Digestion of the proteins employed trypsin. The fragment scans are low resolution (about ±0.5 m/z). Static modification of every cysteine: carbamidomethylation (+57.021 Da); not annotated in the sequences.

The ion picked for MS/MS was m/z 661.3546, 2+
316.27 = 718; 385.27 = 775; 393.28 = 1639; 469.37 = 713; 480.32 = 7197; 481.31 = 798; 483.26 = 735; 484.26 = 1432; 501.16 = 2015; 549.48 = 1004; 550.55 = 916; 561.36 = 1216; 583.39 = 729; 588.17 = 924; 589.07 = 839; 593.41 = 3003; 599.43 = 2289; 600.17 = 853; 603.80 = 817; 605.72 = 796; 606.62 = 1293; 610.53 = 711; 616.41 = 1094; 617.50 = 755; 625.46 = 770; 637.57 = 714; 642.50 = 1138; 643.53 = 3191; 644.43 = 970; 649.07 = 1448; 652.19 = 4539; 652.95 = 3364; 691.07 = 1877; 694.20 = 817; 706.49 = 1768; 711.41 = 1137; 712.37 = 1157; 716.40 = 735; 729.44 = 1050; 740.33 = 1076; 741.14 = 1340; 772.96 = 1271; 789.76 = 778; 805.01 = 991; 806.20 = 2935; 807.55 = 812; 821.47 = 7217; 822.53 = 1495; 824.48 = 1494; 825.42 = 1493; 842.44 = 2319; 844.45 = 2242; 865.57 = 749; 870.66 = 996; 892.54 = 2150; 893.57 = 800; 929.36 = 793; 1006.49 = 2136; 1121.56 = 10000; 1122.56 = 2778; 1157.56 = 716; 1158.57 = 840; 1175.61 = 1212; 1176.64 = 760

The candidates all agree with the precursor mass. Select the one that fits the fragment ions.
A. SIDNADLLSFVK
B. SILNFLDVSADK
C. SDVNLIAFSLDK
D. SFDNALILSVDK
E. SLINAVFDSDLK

A (SIDNADLLSFVK).

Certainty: firm, 99%
Identified fragments:
1121.56	y10
821.47	y7
480.32	y4
652.19	parent-H2O^2+
593.41	y5
1122.56	y10 isotope
842.44	b8
892.54	y8
1006.49	y9
501.16	b5
706.49	y6
393.28	y3
822.53	y7 isotope
824.48	b8-H2O
484.26	b5-NH3
561.36	y10^2+
1175.61	b11
712.37	b7-NH3
711.41	b7-H2O
616.41	b6
729.44	b7
1158.57	b11-NH3
893.57	y8 isotope
481.31	y4 isotope
929.36	b9
1176.64	b11 isotope
483.26	b5-H2O
316.27	b3
1157.56	b11-H2O